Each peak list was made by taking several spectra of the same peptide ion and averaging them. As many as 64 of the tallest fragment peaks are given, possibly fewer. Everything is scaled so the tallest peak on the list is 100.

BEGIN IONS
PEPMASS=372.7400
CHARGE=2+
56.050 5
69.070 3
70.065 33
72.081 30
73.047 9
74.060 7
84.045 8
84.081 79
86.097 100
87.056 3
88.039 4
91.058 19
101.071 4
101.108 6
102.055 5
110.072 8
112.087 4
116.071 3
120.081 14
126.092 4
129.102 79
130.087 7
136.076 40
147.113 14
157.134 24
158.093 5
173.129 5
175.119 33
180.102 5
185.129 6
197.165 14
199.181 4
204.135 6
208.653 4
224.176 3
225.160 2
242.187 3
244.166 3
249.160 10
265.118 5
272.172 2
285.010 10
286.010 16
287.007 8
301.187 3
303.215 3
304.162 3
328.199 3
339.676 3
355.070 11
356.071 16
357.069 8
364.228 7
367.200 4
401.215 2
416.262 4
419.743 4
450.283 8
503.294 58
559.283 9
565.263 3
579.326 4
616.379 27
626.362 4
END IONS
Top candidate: KISAGIR
Conf.: firm
Next best: none in contention
Intensity explained: 40%; Species: Escherichia coli
Ions assigned: immonium K-NH3 = 84.081 | immonium L/I = 86.097 | a1 = 101.108 | immonium R-NH3 = 112.087 | y1-NH3 = 158.093 | y1 = 175.119 | b2-H2O = 224.176 | b2-NH3 = 225.160 | b2 = 242.187 | y3-NH3 = 328.199 | precursor-NH3++ = 364.228 | y4 = 416.262 | y5 = 503.294 | y6 = 616.379

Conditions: Sample species: Escherichia coli. Fragmentation technique: HCD.